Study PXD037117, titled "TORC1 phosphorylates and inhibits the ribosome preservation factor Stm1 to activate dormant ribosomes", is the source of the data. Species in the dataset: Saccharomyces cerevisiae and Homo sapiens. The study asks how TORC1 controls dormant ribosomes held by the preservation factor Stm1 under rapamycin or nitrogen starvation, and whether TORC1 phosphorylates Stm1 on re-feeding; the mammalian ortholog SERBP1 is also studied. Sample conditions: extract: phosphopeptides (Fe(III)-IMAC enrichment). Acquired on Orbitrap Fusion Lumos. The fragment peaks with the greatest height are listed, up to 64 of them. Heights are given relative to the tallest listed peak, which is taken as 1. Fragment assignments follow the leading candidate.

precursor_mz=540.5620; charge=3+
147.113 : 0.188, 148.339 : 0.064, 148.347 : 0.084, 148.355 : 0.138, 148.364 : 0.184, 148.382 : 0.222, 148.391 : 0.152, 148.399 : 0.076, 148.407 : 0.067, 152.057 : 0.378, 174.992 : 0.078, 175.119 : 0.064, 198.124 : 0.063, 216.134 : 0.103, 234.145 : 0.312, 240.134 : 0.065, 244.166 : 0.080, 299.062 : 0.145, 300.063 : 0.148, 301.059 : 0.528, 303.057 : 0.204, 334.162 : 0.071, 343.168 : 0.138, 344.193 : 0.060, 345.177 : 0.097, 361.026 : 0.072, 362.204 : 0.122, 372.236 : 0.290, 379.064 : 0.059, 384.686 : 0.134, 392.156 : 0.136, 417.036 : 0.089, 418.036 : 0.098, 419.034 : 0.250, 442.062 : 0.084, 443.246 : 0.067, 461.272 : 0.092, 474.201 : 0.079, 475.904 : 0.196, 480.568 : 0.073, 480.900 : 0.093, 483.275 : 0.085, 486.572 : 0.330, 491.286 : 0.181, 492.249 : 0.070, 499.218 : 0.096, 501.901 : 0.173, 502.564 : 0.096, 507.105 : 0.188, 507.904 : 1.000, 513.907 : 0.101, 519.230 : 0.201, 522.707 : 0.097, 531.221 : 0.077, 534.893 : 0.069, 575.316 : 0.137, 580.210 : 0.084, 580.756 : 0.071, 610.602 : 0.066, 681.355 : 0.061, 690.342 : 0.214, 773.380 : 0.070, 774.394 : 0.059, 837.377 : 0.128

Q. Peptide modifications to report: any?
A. Yes: phosphorylation on S4 and oxidation on M7.

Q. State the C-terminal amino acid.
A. K = lysine.

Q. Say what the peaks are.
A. y1 +K at 147.11 | y2 +S at 234.15 | y3 +Q at 362.20 | y4 +V at 461.27 | y5 +N at 575.32 | y6 +D at 690.34 | y7 +M(ox) at 837.38 | b3 +RSK at 372.24 | b6^2+ +S(ph)ED at 392.16 | b9^2+ +M(ox)DN at 580.21 | y2-H2O at 216.13 | y3-H2O at 344.19 | y3-NH3 at 345.18 | y7-CH4SO at 773.38 | b6-H3PO4^2+ at 343.17 | b8-H3PO4^2+ at 474.20 | b9-H3PO4^2+ at 531.22 | b10-H3PO4^2+ at 580.76 | p-H3PO4^3+ at 507.90 | p-CH4SO^3+ at 519.23 | p-NH3^3+ at 534.89 | y7-CH4SO iso1 at 774.39

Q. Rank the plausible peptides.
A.
1. RSKS(ph)EDM(ox)DNVQSK [good]
2. RS(ph)KSEDM(ox)DNVQSK [speculative]
Same sequence; the site is what is uncertain.